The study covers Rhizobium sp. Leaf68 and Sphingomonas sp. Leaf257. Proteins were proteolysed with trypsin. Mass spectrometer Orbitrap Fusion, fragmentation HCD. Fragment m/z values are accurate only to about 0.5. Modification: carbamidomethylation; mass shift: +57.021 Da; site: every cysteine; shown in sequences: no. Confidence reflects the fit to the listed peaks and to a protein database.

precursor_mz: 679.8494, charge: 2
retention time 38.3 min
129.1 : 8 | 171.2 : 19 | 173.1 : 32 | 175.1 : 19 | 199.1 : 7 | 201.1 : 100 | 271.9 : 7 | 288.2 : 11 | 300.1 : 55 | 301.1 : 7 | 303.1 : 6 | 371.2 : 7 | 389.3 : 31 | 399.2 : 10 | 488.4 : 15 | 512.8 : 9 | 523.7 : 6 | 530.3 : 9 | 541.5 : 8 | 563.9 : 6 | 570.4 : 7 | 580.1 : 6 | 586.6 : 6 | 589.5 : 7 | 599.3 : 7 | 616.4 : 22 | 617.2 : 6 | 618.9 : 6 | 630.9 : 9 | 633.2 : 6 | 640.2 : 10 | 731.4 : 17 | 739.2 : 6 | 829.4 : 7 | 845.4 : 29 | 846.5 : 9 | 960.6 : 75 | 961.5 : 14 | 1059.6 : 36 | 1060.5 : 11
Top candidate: AEVVDNDQVTIR [confident, 99%]
Modified residues: none | Calculated monoisotopic mass: 1357.6838 Da | Explained intensity: 77% | Cleavages seen: 10 of 11 | Order not shown by the fragments: A1-E2
Matched peaks: 175.1: y(1) +R, 288.2: y(2) +I, 389.3: y(3) +T, 488.4: y(4) +V, 616.4: y(5) +Q, 731.4: y(6) +D, 845.4: y(7) +N, 960.6: y(8) +D, 1059.6: y(9) +V, 530.3: y(9)^2, 580.1: y(10)^2 +V, 201.1: b(2) +AE, 300.1: b(3) +V, 399.2: b(4) +V, 599.3: y(5)-NH3, 173.1: a(2), 617.2: y(5) isotope, 846.5: y(7) isotope, 961.5: y(8) isotope, 1060.5: y(9) isotope